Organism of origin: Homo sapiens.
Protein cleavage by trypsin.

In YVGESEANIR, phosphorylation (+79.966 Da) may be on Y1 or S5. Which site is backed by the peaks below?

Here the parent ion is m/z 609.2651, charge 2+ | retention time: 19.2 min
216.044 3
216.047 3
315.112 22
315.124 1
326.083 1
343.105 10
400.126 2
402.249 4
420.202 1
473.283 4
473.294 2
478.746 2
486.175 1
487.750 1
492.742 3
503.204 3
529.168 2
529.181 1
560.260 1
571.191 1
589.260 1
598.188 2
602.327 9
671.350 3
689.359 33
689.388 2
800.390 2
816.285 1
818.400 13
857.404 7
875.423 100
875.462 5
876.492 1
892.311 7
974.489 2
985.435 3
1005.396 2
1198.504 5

The answer is Y1, corresponding to Y(+79.97)VGESEANIR. Agreement with y_6 at 689.359, y_7 at 818.400 and y_8 at 875.423 is found for Y1 but not for S5.

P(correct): 99%
Fragment matches: [(216.044, "a_1"), (315.112, "a_2"), (343.105, "b_2"), (400.126, "b_3"), (402.249, "y_3"), (473.283, "y_4"), (478.746, "y_9-H2O²⁺"), (487.750, "y_9²⁺"), (529.168, "b_4"), (598.188, "b_5-H2O"), (602.327, "y_5"), (671.350, "y_6-H2O"), (689.359, "y_6"), (800.390, "y_7-H2O"), (816.285, "b_7"), (818.400, "y_7"), (857.404, "y_8-H2O"), (875.423, "y_8"), (974.489, "y_9")]